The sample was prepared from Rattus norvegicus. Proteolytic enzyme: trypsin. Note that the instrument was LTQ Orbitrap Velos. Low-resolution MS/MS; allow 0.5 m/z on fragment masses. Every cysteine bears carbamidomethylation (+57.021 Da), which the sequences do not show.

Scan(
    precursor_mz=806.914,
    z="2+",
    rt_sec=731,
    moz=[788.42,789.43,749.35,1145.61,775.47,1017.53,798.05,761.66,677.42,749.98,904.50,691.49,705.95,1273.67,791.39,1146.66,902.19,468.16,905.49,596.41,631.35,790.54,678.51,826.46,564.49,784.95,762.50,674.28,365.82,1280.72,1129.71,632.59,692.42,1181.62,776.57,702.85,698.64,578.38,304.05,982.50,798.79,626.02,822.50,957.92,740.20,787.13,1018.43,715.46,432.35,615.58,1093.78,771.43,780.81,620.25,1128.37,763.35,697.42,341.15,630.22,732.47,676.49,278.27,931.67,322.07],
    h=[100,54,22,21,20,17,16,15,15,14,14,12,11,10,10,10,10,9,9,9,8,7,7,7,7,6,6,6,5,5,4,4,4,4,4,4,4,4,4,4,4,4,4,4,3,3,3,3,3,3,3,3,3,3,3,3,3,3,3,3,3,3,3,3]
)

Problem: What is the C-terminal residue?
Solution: Arginine (R).

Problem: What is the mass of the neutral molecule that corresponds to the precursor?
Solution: A neutral mass of 1611.813 Da follows from (m/z − 1.00728) × 2.

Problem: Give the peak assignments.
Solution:
| m/z | ion |
|---|---|
| 432.35 | y4 |
| 631.35 | y7 |
| 791.39 | y8 |
| 904.50 | y9 |
| 1017.53 | y10 |
| 1145.61 | y11 |
| 1273.67 | y12 |
| 705.95 | y13²⁺ |
| 749.35 | y14²⁺ |
| 468.16 | b4 |
| 596.41 | b5 |
| 822.50 | b7 |
| 982.50 | b8 |
| 1181.62 | b11 |
| 1280.72 | b12 |
| 322.07 | b3-H2O |
| 578.38 | b5-H2O |
| 691.49 | b6-H2O |
| 798.05 | prec-H2O²⁺ |
| 905.49 | y9+i |
| 1018.43 | y10+i |
| 1146.66 | y11+i |

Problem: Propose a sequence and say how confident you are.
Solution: DSHKQLLCGAAVGTR
Estimated confidence: 99%
Close rivals: nothing close

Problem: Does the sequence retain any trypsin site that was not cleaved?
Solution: After K4; 1 in total.